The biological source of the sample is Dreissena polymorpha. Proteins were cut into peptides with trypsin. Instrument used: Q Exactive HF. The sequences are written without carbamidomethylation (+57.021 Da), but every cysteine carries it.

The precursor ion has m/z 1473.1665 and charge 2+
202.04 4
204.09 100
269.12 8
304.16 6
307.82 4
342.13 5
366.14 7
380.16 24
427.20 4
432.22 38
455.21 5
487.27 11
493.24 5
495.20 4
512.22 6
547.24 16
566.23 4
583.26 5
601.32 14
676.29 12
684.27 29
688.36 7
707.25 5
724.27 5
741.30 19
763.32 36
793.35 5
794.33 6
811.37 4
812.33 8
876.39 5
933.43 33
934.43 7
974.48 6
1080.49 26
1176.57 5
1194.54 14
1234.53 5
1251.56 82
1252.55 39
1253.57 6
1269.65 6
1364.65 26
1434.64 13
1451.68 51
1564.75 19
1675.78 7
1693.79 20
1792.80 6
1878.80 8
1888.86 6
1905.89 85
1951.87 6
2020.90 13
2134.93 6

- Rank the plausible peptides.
  EVAGPGNWNDPDELSIGNFGLSEDQER
Reliability: confident, 99%

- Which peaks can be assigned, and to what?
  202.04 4 ?
204.09 100 ?
269.12 8 int(PGN)
304.16 6 y2
307.82 4 ?
342.13 5 int(PDE)
366.14 7 ?
380.16 24 ?
427.20 4 ?
432.22 38 y3
455.21 5 int(PDEL)
487.27 11 ?
493.24 5 b6-H2O
495.20 4 ?
512.22 6 ?
547.24 16 y4
566.23 4 ?
583.26 5 ?
601.32 14 ?
676.29 12 y5
684.27 29 int(PGNWND)
688.36 7 ?
707.25 5 ?
724.27 5 ?
741.30 19 ?
763.32 36 y6
793.35 5 b8-H2O
794.33 6 b8-NH3
811.37 4 b8
812.33 8 ?
876.39 5 ?
933.43 33 y8
934.43 7 ?
974.48 6 ?
1080.49 26 y9
1176.57 5 ?
1194.54 14 y10
1234.53 5 b12-H2O
1251.56 82 y11
1252.55 39 b12
1253.57 6 ?
1269.65 6 ?
1364.65 26 y12
1434.64 13 y13-NH3
1451.68 51 y13
1564.75 19 y14
1675.78 7 y15-H2O
1693.79 20 y15
1792.80 6 ?
1878.80 8 ?
1888.86 6 y17-NH3
1905.89 85 y17
1951.87 6 ?
2020.90 13 y18
2134.93 6 y19

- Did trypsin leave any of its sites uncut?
  There are none.